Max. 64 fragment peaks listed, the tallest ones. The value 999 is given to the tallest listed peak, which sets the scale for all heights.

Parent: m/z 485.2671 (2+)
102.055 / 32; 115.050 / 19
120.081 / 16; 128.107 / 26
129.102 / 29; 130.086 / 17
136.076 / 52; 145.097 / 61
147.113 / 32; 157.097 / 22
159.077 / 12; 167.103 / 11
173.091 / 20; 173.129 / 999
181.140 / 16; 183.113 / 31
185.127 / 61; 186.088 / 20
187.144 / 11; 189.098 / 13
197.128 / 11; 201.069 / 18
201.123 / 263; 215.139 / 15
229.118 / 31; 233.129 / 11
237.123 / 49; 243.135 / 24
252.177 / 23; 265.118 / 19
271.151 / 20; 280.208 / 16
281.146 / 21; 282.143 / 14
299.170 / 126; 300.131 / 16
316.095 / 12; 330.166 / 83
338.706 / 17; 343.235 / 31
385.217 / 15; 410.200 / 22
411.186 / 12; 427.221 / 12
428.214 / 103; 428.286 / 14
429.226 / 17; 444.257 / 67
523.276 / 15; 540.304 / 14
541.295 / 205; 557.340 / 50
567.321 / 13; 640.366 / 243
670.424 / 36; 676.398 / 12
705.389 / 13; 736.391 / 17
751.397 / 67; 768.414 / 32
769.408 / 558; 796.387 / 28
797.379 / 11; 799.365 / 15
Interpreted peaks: y1 (185.127); y2 (299.170); y3 (428.214); y4 (541.295); y4(2+) (271.151); y5 (640.366); y6 (769.408); b2 (201.123); b3 (330.166); y2-17 (282.143); y3-18 (410.200); y3-17 (411.186); y6-18 (751.397); b2-18 (183.113); a2 (173.129); IE-28 internal (215.139); EV internal (229.118); IE internal (243.135); imm(E) (102.055)
Best candidate: SIEVIENR(+10.01)
Assignment confidence: 99%
Not ruled out: -
Mods: a heavy SILAC label on R8; Chemical formula: C34[13C]6H70N8[15N]4O15; Monoisotopic mass: 968.5166 Da; Mass error: +3.1 ppm; Explained intensity: 74%; Bond coverage: 6 of 7; From protein: Nuclear autoantigenic sperm protein (NASP, P49321); Residues: 610-617; Species: Homo sapiens

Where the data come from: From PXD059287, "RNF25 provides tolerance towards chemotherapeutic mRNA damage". In terms of species, the sample is from Homo sapiens. SILAC HAP1 lysates (RIPA, 500 mM NaCl, sonication) pooled 1:1:1, acetone precipitated, trypsin digested; diGly antibody or TiO2 enrichment, SCX fractionation, StageTips; nanoLC C18 55 cm, DDA top15 HCD on Orbitrap. The sample: strain: HAP1; material: cells; dose: 5 µM; time: 4 hours; extract: diGly (ubiquitin remnant) peptide enrichment. Proteins were subjected to digestion with trypsin. For these measurements the instrument was Q Exactive Plus and fragmentation was done by HCD.